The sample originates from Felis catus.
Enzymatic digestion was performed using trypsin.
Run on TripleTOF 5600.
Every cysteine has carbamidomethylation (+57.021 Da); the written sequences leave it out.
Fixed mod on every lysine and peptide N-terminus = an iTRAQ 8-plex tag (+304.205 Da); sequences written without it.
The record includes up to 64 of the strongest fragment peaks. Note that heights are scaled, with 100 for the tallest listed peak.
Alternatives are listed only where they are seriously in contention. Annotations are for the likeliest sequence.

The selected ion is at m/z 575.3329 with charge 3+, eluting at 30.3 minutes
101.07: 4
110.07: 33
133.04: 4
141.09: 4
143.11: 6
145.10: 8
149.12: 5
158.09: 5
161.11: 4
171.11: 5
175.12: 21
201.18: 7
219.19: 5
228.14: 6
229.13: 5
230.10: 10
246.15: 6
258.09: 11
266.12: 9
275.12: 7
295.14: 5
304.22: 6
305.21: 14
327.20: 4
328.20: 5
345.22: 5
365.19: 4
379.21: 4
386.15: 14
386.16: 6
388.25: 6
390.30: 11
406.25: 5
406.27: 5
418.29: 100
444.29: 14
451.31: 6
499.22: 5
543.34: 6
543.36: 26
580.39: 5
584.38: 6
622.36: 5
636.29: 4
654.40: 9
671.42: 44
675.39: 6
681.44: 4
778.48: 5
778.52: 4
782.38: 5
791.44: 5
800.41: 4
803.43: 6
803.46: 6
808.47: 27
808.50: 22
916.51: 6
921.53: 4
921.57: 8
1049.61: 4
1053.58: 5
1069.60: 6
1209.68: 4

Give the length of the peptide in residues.
Residues: 12.

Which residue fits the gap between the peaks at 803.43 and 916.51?
A gap of 113.08 fits leucine or isoleucine (L/I), residue mass 113.08.

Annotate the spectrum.
101.07 Q immonium, 110.07 H immonium, 133.04 C(cam) immonium, 158.09 y1-NH3, 171.11 int VA, 175.12 y1, 229.13 y2-NH3, 230.10 int PC-CO, 246.15 y2, 258.09 int PC, 266.12 int HQ, 305.21 cleaved tag, 327.20 int QVV, 328.20 y3-NH3, 345.22 y3, 365.19 int HQV, 379.21 int QLH, 386.15 int PCQ, 390.30 a1, 418.29 b1, 444.29 y4, 543.36 y5, 654.40 y6-NH3, 671.42 y6, 675.39 b3, 791.44 y7-NH3, 803.43 b4, 808.47 y7, 916.51 b5, 921.57 y8, 1049.61 y9, 1053.58 b6

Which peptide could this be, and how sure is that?
LPCQLHQVVVAR
Conf.: near certain, 99%

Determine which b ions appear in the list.
b1, b3, b4, b5 and b6.

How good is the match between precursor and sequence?
Using the theoretical m/z of 575.3363, one obtains an error of -5.9 ppm.